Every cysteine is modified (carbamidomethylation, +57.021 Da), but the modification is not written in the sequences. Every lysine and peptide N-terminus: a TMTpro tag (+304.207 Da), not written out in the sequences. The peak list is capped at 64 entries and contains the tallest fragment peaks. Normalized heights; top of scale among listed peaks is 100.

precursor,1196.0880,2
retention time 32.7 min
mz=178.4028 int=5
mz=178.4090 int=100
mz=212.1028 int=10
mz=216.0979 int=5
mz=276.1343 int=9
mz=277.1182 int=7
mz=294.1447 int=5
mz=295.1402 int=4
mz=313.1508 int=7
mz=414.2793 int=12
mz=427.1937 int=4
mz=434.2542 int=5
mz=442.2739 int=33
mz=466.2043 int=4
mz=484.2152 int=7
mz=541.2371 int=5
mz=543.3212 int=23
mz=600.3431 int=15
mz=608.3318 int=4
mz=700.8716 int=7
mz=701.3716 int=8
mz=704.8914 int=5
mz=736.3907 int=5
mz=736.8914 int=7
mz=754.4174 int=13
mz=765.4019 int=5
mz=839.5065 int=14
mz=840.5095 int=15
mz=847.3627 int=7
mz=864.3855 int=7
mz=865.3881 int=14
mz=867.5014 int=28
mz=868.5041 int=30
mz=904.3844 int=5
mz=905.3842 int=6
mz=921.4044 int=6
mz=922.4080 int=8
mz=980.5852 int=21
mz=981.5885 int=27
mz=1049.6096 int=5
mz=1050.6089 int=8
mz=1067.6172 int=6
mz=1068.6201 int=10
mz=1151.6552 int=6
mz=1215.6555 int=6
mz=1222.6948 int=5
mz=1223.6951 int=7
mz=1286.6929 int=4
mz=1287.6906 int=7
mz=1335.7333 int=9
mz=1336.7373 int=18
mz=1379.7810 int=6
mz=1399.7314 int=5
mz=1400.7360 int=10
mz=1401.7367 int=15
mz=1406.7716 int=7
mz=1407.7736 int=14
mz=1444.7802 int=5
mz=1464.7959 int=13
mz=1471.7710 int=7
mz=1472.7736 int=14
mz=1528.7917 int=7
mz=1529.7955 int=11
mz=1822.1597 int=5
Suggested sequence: HTGPGILSM[Oxidation]ANAGPNTNGSQF
Confidence: 99%
Mods: oxidation on M9 | Elemental formula: C95[13C]7H160N28[15N]2O34S | Calculated monoisotopic mass: 2390.1609 Da | Precursor mass error: +0.2 ppm | Intensity explained: 42% | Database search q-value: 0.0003 | Protein: Peptidyl-prolyl cis-trans isomerase A (PPIA, P62937) | Species: Homo sapiens | Order not fixed by the main ion series: P4-G5, M9-N11, P14-S19, Q20-F21
Fragment assignments:
ion	m/z
internal GPG	212.1028
y2-H2O	276.1343
y2-NH3	277.1182
y2	294.1447
internal PNT-H2O	295.1402
internal PNT	313.1508
a1	414.2793
internal PNTN	427.1937
b1	442.2739
internal PNTNG	484.2152
b2	543.3212
b3	600.3431
b5	754.4174
a6	839.5065
y8-NH3	847.3627
y8	864.3855
b6	867.5014
b6 13C	868.5041
y9-NH3	904.3844
y9	921.4044
b7	980.5852
b8-H2O	1049.6096
b8	1067.6172
b11-CH4SO	1335.7333
b11	1399.7314
b12-CH4SO	1406.7716

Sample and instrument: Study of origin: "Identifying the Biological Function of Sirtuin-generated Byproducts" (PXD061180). The specimen is from Homo sapiens. Experimental condition: strain: HCT116; material: cell lysate; extract: soluble fraction after 48-58 °C heat gradient; multiplexed treatments: water control, O-acetyl-ADP-ribose, ADP-ribose, nicotinamide, NAD, AMP (1 mM each). Digestion was done with trypsin. MS/MS on Orbitrap Fusion Lumos, fragmentation by HCD.